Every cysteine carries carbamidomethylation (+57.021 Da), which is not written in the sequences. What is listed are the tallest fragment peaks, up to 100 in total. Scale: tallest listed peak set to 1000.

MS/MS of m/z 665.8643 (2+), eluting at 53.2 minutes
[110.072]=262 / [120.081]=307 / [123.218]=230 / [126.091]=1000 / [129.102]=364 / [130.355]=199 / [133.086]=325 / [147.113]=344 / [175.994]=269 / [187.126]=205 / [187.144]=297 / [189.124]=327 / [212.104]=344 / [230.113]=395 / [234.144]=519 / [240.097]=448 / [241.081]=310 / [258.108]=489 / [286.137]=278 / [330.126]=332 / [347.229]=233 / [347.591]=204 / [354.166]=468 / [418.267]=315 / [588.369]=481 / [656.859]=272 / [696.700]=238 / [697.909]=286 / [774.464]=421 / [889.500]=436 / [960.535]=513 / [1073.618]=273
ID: QEIADSVK(+42.01)ALSK 99%
Error: +0.0 ppm
Intensity explained: 64%
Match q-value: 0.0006
Source protein: Pyruvate dehydrogenase protein X component, mitochondrial (PDHX, O00330)
Residues: 387-398
Observed mass: 1329.714 Da
Annotated peaks: imm(K(ac)-NH3) at 126.091; y1-H2O at 129.102; y1 at 147.113; a2 at 230.113; y2 at 234.144; b2-H2O at 240.097; b2-NH3 at 241.081; b2 at 258.108; y3 at 347.229; b3-NH3 at 354.166; y4 at 418.267; y5 at 588.369; precursor-H2O++ at 656.859; y7 at 774.464; y8 at 889.500; y9 at 960.535; y10 at 1073.618

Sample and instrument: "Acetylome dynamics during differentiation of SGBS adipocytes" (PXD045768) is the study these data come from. Origin (species): Homo sapiens. Experimental condition: strain: SGBS; material: differentiating adipocytes (cells); treatment: adipogenic differentiation; extract: acetyl-lysine immunoaffinity enriched peptides. Proteins were cut into peptides with trypsin. The mass spectrometer used for acquisition was Q Exactive HF.